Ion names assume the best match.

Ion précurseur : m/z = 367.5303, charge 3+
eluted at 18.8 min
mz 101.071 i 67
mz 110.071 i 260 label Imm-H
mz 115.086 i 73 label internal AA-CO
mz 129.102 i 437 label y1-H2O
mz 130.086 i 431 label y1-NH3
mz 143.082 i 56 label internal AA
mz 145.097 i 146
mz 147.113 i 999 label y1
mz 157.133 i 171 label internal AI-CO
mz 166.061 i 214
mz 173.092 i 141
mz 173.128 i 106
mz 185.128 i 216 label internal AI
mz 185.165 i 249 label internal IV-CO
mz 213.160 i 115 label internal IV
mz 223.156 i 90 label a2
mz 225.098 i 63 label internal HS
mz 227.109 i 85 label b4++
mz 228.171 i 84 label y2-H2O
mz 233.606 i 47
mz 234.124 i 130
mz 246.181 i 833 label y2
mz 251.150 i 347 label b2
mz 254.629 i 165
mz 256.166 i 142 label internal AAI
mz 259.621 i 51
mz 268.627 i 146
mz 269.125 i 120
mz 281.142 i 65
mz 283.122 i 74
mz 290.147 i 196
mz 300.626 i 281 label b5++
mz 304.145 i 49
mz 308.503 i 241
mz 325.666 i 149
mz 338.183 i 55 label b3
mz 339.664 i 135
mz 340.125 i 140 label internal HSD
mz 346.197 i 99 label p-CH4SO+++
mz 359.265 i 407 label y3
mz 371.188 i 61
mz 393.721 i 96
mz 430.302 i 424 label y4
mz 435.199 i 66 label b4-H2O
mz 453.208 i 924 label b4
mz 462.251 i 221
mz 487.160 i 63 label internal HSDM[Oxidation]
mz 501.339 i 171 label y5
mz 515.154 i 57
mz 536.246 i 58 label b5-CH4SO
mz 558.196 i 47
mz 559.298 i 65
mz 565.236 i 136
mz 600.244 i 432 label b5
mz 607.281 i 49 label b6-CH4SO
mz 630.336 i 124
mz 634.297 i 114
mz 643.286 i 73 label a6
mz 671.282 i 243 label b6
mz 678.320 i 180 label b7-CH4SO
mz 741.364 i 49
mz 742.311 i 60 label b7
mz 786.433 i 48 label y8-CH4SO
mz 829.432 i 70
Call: IHSDM[Oxidation]AAIVK, 0.99
Calculated mass: 1099.5696 Da | Precursor mass error: -0.5 ppm | Bond coverage: 8 of 9 | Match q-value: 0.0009 | Species: Homo sapiens | Observed mass: 1099.569 Da

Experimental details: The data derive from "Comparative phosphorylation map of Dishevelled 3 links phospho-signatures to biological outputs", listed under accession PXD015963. Taxon: Homo sapiens. Sample details: strain: HEK293T; material: cells, anti-FLAG immunoprecipitate (DVL3 gel band); genotype: FLAG-DVL3 overexpression; treatment: CK1ε co-expression; extract: unenriched digest. Peptides were produced with trypsin as the protease. These are HCD spectra acquired on LTQ Orbitrap Elite.